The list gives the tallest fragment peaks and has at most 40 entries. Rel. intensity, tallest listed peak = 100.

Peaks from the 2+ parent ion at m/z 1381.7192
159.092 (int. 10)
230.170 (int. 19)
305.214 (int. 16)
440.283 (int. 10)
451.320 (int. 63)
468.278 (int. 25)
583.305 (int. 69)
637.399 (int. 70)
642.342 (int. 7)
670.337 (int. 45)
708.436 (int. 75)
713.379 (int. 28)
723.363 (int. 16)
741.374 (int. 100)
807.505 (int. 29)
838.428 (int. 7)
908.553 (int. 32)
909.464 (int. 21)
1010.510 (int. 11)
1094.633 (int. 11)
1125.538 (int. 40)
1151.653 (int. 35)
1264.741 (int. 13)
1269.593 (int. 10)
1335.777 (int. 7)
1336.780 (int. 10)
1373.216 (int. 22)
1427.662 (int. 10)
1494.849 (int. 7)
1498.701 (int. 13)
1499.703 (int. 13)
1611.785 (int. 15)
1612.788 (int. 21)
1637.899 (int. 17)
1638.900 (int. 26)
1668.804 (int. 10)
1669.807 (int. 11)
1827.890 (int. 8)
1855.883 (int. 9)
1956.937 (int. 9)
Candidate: (tmtpro)-YDSAPATDGSGTALGWTVAWK(tmtpro) (confidence 99%)
Monoisotopic mass: 2761.4208 Da; Precursor error: +1.1 ppm; Matched intensity: 95%; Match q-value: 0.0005; Protein: Streptavidin (P22629); Protein's organism: Streptomyces avidinii; Precursor neutral mass: 2761.424 Da; Residues whose order the peaks leave open: G9-S10, G11-T12
Fragment ions: {"imm W": 159.092, "whole tag": 305.214, "a1": 440.283, "y1": 451.320, "b1": 468.278, "b2": 583.305, "y2": 637.399, "a3": 642.342, "b3": 670.337, "y3": 708.436, "a4": 713.379, "b4-H2O": 723.363, "b4": 741.374, "y4": 807.505, "b5": 838.428, "y5": 908.553, "b6": 909.464, "b7": 1010.510, "y6": 1094.633, "b8": 1125.538, "y7": 1151.653, "y8": 1264.741, "b10": 1269.593, "y9": 1335.777, "y9 iso1": 1336.780, "parent-NH3 2+": 1373.216, "b12": 1427.662, "b13": 1498.701, "b13 iso1": 1499.703, "b14": 1611.785, "b14 iso1": 1612.788, "y13": 1637.899, "y13 iso1": 1638.900, "b15": 1668.804, "b15 iso1": 1669.807}

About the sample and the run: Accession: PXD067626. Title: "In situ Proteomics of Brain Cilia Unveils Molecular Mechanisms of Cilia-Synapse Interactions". Taxonomy: Mus musculus. Experimental condition: extract: streptavidin-enriched biotinylated proteins; fraction: fraction 9. Protease: trypsin. Note that fragmentation was by HCD.